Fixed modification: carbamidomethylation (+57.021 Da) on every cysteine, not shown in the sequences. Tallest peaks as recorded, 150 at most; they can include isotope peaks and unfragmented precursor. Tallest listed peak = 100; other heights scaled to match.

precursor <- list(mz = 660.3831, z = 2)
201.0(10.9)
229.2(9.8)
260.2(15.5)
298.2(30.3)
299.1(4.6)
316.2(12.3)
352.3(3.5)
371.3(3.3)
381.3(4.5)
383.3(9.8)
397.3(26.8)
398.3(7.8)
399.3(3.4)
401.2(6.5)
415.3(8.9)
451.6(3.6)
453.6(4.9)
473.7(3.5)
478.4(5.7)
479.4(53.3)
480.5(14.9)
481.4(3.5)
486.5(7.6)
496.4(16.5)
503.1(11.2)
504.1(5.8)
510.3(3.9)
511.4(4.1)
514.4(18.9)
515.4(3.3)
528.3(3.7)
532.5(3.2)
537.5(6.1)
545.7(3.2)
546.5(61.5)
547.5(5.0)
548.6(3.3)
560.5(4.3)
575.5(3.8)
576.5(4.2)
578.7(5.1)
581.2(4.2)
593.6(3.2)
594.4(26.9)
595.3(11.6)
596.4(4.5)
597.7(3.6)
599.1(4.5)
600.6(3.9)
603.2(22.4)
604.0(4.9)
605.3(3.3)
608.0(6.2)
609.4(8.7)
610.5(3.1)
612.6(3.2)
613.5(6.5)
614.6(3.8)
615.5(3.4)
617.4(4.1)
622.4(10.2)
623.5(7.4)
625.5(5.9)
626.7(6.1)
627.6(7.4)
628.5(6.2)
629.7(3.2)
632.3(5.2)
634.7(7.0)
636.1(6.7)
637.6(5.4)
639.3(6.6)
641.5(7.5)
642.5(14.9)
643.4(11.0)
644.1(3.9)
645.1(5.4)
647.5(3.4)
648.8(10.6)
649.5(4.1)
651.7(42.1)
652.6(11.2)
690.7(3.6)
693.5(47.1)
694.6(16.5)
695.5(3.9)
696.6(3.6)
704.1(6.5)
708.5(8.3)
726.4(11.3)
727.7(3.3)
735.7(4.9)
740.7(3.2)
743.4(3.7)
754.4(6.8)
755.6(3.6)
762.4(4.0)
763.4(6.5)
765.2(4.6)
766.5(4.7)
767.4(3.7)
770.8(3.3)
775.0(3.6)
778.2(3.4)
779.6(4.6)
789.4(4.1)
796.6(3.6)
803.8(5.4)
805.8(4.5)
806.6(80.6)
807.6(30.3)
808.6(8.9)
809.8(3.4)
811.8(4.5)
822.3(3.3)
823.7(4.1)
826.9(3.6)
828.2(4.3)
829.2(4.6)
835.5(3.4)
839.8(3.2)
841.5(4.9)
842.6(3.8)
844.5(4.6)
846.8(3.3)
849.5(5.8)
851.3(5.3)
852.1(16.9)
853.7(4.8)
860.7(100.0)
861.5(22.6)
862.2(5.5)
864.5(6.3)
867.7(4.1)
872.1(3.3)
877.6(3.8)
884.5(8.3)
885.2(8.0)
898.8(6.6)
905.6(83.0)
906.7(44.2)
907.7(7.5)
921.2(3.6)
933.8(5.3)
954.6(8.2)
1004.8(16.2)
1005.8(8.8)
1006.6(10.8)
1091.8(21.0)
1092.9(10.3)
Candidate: DLSVVLVDFGKK
Probability: 99%
Mods: none; Error: +1.5 ppm; Share of listed intensity explained: 51%; Taxon: Staphylococcus aureus; Neutral mass: 1318.752 Da
Annotation: y4 at 479.4, y5 +D at 594.4, y6 +V at 693.5, y7 +L at 806.6, y8 +V at 905.6, y9 +V at 1004.8, y9 2+ at 503.1, y10 +S at 1091.8, y10 2+ at 546.5, y11 2+ +L at 603.2, b2 +DL at 229.2, b3 +S at 316.2, b4 +V at 415.3, b5 +V at 514.4, b7 +LV at 726.4, b8 +D at 841.5, b3-H2O at 298.2, b4-H2O at 397.3, b5-H2O at 496.4, b6-H2O at 609.4, b7-H2O at 708.5, prec-H2O 2+ at 651.7, b4-H2O isotope at 398.3, y4 isotope at 480.5, b5 isotope at 515.4, y5 isotope at 595.3, b6-H2O isotope at 610.5, y6 isotope at 694.6, y7 isotope at 807.6, y8 isotope at 906.7, y9 isotope at 1005.8, y10 isotope at 1092.9

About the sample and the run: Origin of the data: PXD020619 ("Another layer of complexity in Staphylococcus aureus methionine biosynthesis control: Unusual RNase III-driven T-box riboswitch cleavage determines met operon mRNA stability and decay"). Sample origin: Staphylococcus aureus subsp. aureus str. Newman. Sample conditions: strain: Newman; material: cells; medium: chemically defined medium without methionine; treatment: methionine addition after methionine deprivation; dose: 10 mM methionine; time: 60 min after methionine addition; method: Orbitrap Elite, label-free. The digestion used trypsin. Fragmentation | CID. MS2 resolution: low (0.5 m/z tolerance).